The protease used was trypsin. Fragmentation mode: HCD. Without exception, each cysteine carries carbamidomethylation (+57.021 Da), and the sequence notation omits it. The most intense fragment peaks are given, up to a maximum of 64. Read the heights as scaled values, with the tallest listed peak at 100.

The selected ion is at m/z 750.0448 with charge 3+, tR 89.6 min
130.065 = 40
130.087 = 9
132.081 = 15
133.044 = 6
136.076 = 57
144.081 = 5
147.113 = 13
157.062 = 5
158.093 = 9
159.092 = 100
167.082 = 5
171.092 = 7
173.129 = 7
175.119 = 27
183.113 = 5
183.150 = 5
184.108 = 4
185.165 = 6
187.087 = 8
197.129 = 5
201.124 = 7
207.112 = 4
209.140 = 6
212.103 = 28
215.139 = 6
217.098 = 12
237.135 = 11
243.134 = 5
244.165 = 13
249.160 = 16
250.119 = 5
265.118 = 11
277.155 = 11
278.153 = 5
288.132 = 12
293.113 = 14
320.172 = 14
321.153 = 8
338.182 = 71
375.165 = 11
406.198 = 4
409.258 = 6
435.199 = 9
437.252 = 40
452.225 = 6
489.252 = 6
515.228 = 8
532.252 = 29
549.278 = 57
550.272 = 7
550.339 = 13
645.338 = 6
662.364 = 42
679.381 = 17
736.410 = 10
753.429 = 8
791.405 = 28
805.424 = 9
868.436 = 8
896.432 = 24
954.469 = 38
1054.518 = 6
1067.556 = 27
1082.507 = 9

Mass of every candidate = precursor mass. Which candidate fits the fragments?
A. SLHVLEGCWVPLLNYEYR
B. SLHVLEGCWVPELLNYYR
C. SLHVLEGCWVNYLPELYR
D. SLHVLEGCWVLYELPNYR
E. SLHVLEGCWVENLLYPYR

Which one? D, SLHVLEGCWVLYELPNYR. Matched b and y ions per candidate: 10 for A, 10 for B, 10 for C, 14 for D and 10 for E.

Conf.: firm
Annotated peaks: 175.12 y1+, 452.23 y3+, 549.28 y4+, 662.36 y5+, 791.41 y6+, 954.47 y7+, 1067.56 y8+, 201.12 b2+, 338.18 b3+, 437.25 b4+, 550.34 b5+, 679.38 b6+, 896.43 b8+, 1082.51 b9+, 158.09 y1-NH3+, 321.15 y2-NH3+, 435.20 y3-NH3+, 532.25 y4-NH3+, 645.34 y5-NH3+, 183.11 b2-H2O+, 320.17 b3-H2O+, 173.13 a2+, 409.26 a4+, 868.44 a8+, 1054.52 a9+, 184.11 int(PN-CO), 209.14 int(HV-CO), 212.10 int(PN), 215.14 int(LE-CO), 237.14 int(HV), 243.13 int(LE), 249.16 int(LY-CO), 265.12 int(YE-CO), 277.16 int(LY), 293.11 int(YE), 375.17 int(PNY), 406.20 int(LYE), 133.04 imm. C(cam), 136.08 imm. Y, 159.09 imm. W